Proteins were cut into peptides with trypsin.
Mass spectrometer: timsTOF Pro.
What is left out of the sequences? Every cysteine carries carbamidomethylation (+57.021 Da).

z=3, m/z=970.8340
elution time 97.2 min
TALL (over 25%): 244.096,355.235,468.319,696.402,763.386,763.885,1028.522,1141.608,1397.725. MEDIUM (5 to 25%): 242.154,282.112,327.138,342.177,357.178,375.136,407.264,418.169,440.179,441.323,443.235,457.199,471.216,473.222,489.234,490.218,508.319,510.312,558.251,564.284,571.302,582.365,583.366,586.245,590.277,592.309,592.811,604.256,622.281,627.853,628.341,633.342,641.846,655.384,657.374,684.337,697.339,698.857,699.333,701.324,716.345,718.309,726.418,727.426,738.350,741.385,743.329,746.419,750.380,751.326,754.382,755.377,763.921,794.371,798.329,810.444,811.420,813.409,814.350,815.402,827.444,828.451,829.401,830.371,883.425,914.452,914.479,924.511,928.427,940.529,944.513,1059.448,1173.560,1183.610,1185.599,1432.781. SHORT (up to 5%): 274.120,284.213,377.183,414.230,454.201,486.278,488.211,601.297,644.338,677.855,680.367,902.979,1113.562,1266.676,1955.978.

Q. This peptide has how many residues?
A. It contains 26 residues.

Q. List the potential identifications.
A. IQLINNMLDQVNEMIIGGGMAFTFLK
Probability correct: 0.99
Close rivals: none

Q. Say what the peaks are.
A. y10 at 1028.522, y11 at 1141.608, b4 at 468.319, b3 at 355.235, b6 at 696.402, internal NEM at 375.136, b2 at 242.154, b8 at 940.529, y4 at 508.319, y8 at 914.479, y6 at 726.418, internal INN at 342.177, y3 at 407.264, y11^2 at 571.302, b7 at 827.444, b5 at 582.365, b10 at 1183.610, y5 at 655.384, internal LDQ at 357.178, y12^2 at 627.853

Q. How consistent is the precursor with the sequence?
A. The expected m/z is 970.8357, making the error -1.8 ppm.

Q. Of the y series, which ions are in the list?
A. y3, y4, y5, y6, y8, y10, y11 and y12.